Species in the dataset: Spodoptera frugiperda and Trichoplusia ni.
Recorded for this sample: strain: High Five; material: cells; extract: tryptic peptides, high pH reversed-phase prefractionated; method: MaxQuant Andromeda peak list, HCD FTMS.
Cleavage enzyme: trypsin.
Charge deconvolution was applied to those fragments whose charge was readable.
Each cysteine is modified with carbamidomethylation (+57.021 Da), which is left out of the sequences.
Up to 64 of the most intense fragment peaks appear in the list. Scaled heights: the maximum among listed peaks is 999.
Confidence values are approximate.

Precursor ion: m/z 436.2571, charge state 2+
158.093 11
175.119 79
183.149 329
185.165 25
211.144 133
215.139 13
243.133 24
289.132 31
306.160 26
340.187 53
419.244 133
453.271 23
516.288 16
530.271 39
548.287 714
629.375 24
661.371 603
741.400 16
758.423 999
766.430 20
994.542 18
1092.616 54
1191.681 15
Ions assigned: 175.12 is y1+, 306.16 is y2+, 419.24 is y3+, 548.29 is y4+, 661.37 is y5+, 758.42 is y6+, 211.14 is b2+, 453.27 is b4+, 158.09 is y1-NH3+, 289.13 is y2-NH3+, 530.27 is y4-H2O+, 741.40 is y6-NH3+, 183.15 is a2+, 215.14 is int IE-CO, 243.13 is int IE, 340.19 is int PIE
Best hit: IPIEIMR
Conf.: 0.99
Cleavages seen: 6 of 6; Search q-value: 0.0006; Protein match: Uncharacterized protein LOC113506802 (LOC113506802, A0A7E5WZ36); Protein positions: 32-38; Protein's organism: Trichoplusia ni; Order not fixed by the main ion series: none